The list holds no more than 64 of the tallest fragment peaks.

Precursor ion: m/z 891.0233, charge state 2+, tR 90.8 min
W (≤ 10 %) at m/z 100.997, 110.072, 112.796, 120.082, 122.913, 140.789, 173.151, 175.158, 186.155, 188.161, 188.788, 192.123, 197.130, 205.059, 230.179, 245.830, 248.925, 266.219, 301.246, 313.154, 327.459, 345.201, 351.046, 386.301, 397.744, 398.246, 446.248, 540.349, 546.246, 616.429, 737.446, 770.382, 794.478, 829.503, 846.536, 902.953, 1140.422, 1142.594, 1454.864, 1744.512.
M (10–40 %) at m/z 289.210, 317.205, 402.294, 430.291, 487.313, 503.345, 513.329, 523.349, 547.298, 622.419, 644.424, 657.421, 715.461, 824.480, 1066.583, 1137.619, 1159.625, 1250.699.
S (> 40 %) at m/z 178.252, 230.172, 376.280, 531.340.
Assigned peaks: [(376.280, "y1 +K[+229.1629]"), (523.349, "y2 +F"), (622.419, "y3 +V"), (737.446, "y4 +D"), (824.480, "y5 +S"), (1066.583, "y7 +NQ"), (1137.619, "y8 +A"), (1250.699, "y9 +I"), (317.205, "b1 +[+229.1629]-S"), (430.291, "b2 +L"), (531.340, "b3 +T"), (644.424, "b4 +I"), (715.461, "b5 +A"), (829.503, "b6 +N"), (1159.625, "b9 +QSD"), (513.329, "b3-18"), (1142.594, "b9-17"), (289.210, "a1"), (402.294, "a2"), (503.345, "a3"), (616.429, "a4"), (120.082, "imm F"), (230.172, "whole tag")]
Top hit: [+229.1629]-SLTIANQSDVFK[+229.1629] 0.99
Mods: a TMT 6/10/11-plex tag on the N-terminus and a TMT 6/10/11-plex tag on K12
Chemical formula: C74[13C]8H135N17[15N]2O24
Monoisotopic mass: 1780.0136 Da
Mass error: +10.3 ppm
Matched intensity: 59%
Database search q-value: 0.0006
Order taken from the database: none

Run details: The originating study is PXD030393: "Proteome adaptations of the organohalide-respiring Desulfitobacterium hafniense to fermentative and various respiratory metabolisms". Species: Desulfitobacterium hafniense DCB-2. Sample conditions: strain: DCB-2; material: cells; extract: OFF-Gel peptide fraction; fraction: 06. Protease for the digest: trypsin. MS/MS on Orbitrap Fusion Lumos, fragmentation by HCD.